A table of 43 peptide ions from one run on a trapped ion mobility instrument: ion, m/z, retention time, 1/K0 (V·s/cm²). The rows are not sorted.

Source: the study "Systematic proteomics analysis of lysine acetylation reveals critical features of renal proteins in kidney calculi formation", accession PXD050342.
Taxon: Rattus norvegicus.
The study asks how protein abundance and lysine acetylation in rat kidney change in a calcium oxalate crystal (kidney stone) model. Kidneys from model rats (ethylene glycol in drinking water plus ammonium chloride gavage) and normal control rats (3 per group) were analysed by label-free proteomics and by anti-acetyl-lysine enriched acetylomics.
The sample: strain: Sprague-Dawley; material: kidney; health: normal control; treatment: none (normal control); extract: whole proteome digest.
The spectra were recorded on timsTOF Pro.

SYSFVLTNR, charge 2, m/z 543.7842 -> 1/K0 0.908, RT 43.5 min
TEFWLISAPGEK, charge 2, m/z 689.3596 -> 1/K0 0.983, RT 71.8 min
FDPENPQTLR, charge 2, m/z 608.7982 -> 1/K0 0.915, RT 30.7 min
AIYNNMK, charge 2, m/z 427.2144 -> 1/K0 0.805, RT 13.8 min
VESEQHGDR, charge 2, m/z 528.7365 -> 1/K0 0.840, RT 4.3 min
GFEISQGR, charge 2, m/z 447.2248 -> 1/K0 0.818, RT 20.7 min
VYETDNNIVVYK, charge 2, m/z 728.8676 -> 1/K0 1.034, RT 35.3 min
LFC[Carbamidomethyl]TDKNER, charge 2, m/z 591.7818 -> 1/K0 0.949, RT 9.8 min
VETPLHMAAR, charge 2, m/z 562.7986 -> 1/K0 0.927, RT 23.1 min
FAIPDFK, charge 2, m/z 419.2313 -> 1/K0 0.761, RT 57.9 min
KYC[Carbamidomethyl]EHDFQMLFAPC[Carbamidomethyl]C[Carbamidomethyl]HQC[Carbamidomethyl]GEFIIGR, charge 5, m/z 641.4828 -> 1/K0 0.914, RT 65.0 min
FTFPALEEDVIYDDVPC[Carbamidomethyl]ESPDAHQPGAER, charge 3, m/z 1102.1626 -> 1/K0 1.117, RT 78.0 min
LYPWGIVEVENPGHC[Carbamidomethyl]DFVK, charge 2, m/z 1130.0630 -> 1/K0 1.286, RT 73.5 min
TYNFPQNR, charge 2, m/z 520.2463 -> 1/K0 0.864, RT 19.0 min
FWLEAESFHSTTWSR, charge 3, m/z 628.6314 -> 1/K0 0.836, RT 64.8 min
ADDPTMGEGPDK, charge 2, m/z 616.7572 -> 1/K0 0.934, RT 11.3 min
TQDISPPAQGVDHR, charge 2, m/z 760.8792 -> 1/K0 1.041, RT 14.6 min
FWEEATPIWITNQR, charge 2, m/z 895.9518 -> 1/K0 1.127, RT 77.3 min
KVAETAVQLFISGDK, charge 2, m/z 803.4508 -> 1/K0 1.084, RT 56.2 min
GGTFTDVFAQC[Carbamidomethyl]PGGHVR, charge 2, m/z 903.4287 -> 1/K0 1.154, RT 45.3 min
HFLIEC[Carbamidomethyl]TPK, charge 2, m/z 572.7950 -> 1/K0 0.950, RT 28.7 min
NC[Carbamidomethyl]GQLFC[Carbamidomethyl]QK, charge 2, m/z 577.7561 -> 1/K0 0.901, RT 19.9 min
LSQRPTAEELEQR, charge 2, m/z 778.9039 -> 1/K0 1.058, RT 16.4 min
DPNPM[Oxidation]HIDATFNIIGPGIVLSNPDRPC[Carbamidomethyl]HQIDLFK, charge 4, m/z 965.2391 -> 1/K0 1.129, RT 78.8 min
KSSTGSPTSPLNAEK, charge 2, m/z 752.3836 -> 1/K0 1.026, RT 9.8 min
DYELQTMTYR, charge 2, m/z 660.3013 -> 1/K0 0.966, RT 42.2 min
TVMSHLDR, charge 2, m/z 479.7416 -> 1/K0 0.876, RT 10.7 min
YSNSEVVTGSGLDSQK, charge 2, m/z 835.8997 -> 1/K0 1.100, RT 23.6 min
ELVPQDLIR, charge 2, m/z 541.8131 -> 1/K0 0.895, RT 55.7 min
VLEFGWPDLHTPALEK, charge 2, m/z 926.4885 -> 1/K0 1.203, RT 76.4 min
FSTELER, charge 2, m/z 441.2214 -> 1/K0 0.804, RT 20.8 min
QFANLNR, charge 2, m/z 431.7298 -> 1/K0 0.799, RT 17.0 min
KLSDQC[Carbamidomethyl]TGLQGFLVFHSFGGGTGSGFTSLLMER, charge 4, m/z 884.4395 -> 1/K0 0.947, RT 80.0 min
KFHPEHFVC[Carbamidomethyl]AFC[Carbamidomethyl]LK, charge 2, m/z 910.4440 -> 1/K0 1.153, RT 44.2 min
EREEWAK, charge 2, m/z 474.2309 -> 1/K0 0.849, RT 8.2 min
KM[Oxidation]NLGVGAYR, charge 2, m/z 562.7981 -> 1/K0 0.901, RT 14.0 min
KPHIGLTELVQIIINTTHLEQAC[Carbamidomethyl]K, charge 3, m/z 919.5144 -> 1/K0 1.150, RT 81.0 min
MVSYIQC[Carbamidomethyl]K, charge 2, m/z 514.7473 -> 1/K0 0.869, RT 22.4 min
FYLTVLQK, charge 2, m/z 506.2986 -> 1/K0 0.869, RT 58.0 min
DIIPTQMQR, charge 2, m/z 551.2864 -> 1/K0 0.851, RT 36.5 min
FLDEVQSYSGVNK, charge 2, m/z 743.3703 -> 1/K0 1.036, RT 41.5 min
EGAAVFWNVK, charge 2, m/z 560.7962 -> 1/K0 0.896, RT 53.0 min
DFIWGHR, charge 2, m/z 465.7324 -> 1/K0 0.821, RT 37.4 min